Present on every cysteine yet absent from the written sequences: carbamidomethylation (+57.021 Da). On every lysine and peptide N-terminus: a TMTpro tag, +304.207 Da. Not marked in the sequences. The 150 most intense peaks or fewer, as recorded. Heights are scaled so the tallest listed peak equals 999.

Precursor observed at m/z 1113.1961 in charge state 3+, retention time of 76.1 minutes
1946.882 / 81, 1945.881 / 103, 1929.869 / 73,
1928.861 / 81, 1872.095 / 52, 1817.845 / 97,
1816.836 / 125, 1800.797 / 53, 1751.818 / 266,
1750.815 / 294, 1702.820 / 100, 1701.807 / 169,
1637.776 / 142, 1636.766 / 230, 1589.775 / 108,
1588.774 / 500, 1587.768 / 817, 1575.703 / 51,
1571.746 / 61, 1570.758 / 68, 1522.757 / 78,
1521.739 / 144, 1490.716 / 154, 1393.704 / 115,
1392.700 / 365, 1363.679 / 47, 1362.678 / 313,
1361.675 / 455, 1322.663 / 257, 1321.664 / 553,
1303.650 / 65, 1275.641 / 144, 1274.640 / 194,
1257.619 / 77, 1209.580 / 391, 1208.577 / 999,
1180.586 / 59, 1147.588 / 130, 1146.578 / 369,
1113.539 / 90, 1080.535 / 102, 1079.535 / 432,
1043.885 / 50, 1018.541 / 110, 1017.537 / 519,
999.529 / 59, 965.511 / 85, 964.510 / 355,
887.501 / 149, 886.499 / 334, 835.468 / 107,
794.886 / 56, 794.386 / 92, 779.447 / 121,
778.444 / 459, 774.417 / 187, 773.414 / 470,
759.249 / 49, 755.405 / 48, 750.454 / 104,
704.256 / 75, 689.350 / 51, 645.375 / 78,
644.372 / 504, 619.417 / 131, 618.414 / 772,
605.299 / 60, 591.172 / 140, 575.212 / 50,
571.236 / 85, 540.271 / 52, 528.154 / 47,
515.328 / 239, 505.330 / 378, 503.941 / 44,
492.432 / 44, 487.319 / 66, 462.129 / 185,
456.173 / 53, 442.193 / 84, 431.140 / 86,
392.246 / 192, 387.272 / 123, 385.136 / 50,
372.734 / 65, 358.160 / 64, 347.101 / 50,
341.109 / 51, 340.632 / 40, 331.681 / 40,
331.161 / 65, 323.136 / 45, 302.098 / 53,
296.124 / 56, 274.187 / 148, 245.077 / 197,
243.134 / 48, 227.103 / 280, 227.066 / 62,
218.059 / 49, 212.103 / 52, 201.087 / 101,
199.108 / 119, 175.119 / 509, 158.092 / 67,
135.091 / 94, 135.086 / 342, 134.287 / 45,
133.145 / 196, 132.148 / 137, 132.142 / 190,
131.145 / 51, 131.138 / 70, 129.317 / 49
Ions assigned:
175.119  y1 +R
274.187  y2 +V
387.272  y3 +L
515.328  y4 +Q
644.372  y5 +E
773.414  y6 +E
886.499  y7 +L
1017.537  y8 +M
1146.578  y9 +E
1274.640  y10 +Q
1361.675  y11 +S
1490.716  y12 +E
1587.768  y13 +P
794.386  y13++
1701.807  y14 +N
1816.836  y15 +D
1945.881  y16 +E
392.246  b1 +S
505.330  b2 +I
618.414  b3 +L
778.444  b4 +C
835.468  b5 +G
964.510  b6 +E
1079.535  b7 +D
1208.577  b8 +E
1321.664  b9 +I
1392.700  b10 +A
1521.739  b11 +E
1636.766  b12 +D
1750.815  b13 +N
158.092  y1-NH3
755.405  y6-H2O
999.529  y8-H2O
1257.619  y10-NH3
1928.861  y16-NH3
487.319  b2-H2O
1303.650  b9-H2O
750.454  a4
1180.586  a8
199.108  internal-PE-CO
201.087  internal-AE
212.103  internal-NP
218.059  internal-CG
227.066  internal-ED-H2O
227.103  internal-PE
243.134  internal-EI
245.077  internal-ED
302.098  internal-GED
347.101  internal-CGE
358.160  internal-DEI
431.140  internal-GEDE
442.193  internal-PESQ
456.173  internal-EDNP
462.129  internal-CGED
571.236  internal-PESQE
131.138  reporter
131.145  reporter
132.142  reporter
132.148  reporter
133.145  reporter
619.417  b3 isotope
645.375  y5 isotope
774.417  y6 isotope
779.447  b4 isotope
794.886  y13++ isotope
887.501  y7 isotope
965.511  b6 isotope
1018.541  y8 isotope
1080.535  b7 isotope
1147.588  y9 isotope
1209.580  b8 isotope
1275.641  y10 isotope
1322.663  b9 isotope
1362.678  y11 isotope
1363.679  y11 2nd isotope
1393.704  b10 isotope
1588.774  y13 isotope
1589.775  y13 2nd isotope
1637.776  b12 isotope
1702.820  y14 isotope
1751.818  b13 isotope
1817.845  y15 isotope
1929.869  y16-NH3 isotope
1946.882  y16 isotope
Possible identities:
* SILCGEDEIAEDNPESQEMLEEQLVR (99%)
PTMs: only the fixed ones; Formula: C132[13C]7H226N34[15N]2O54S2; Error: +0.1 ppm; Explained intensity: 89%; Bonds covered: 25 of 25; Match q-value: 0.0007; Protein match: Exportin-5 (Xpo5, Q924C1); Organism: Mus musculus; Precursor neutral mass: 3336.566 Da; Stretches of unproven order: none

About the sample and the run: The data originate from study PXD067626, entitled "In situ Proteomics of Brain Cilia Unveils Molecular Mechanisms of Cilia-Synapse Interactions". Species sampled: Mus musculus. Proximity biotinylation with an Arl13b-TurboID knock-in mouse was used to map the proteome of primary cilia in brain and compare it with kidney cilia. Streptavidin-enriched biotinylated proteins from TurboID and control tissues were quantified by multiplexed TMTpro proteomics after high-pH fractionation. Sample details: extract: streptavidin-enriched biotinylated proteins; fraction: fraction 1. The protease here was trypsin. The method of fragmentation was HCD.